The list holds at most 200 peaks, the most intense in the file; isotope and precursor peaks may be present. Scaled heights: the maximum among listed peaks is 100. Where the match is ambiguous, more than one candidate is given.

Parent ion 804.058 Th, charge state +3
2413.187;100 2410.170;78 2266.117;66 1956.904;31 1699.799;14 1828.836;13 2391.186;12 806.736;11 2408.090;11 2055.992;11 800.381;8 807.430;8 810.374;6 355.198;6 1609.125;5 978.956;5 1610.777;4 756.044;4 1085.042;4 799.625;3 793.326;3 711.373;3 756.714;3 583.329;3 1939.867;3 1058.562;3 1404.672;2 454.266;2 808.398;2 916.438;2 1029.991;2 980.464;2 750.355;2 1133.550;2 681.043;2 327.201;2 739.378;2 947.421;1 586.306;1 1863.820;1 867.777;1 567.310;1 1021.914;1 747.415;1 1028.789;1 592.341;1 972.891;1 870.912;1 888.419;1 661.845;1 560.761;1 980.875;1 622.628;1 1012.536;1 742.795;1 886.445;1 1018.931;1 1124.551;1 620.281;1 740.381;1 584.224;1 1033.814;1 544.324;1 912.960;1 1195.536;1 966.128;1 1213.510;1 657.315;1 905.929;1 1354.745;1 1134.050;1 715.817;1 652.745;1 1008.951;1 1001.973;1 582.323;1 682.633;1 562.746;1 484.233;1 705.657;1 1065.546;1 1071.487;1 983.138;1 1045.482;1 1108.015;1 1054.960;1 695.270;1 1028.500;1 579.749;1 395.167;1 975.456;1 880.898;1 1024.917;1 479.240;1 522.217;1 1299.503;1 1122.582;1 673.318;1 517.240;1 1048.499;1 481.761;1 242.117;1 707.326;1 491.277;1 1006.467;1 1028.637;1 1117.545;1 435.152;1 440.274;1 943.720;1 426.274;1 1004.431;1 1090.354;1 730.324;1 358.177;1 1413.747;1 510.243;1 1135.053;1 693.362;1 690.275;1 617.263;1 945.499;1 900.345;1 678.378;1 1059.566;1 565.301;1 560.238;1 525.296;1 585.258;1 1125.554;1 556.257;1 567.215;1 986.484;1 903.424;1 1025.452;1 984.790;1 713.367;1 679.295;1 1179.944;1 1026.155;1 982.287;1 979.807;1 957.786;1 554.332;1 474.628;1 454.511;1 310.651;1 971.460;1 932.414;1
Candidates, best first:
#1 GSPIVQEPEEASEPKEESSPRK, probability 90%
PTMs: none | Formula: C101H164N28O40 | Bonds covered: 6 of 21 | Protein's organism: Mus musculus | Neutral mass: 2409.152 Da
Peak assignments:
  1699.80 y15
  1828.84 y16
  1956.90 y17
  978.96 y17++
  2055.99 y18
  1028.50 y18++
  1085.04 y19++
  2266.12 y20
  1133.55 y20++
  756.04 y20+++
  242.12 b3
  355.20 b4
  454.27 b5
  582.32 b6
  711.37 b7
  905.93 y16-H2O++
  1939.87 y17-NH3
  1124.55 y20-H2O++
  565.30 b6-NH3
  693.36 b7-H2O
  1048.50 b10-H2O
  1045.48 b20-H2O++
  327.20 a4
  426.27 a5
  554.33 a6
  2410.17 parent
  567.31 int(PIVQE)
  1134.05 y20++ isotope

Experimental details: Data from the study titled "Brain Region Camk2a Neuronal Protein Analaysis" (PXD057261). This sample is of Mus musculus origin. Brain tissue sonicated in urea/SDS lysis buffer, lipid and nucleic acid removal, pre-clearing, enrichment of azide-labelled proteins on DBCO agarose beads, digestion, desalting; nanoElute C18 25 cm, 32 min gradient, timsTOF Pro DDA-PASEF. Recorded for this sample: extract: BONCAT-labelled protein enrichment (DBCO beads). Digest: trypsin. Mass spectrometer: timsTOF Pro.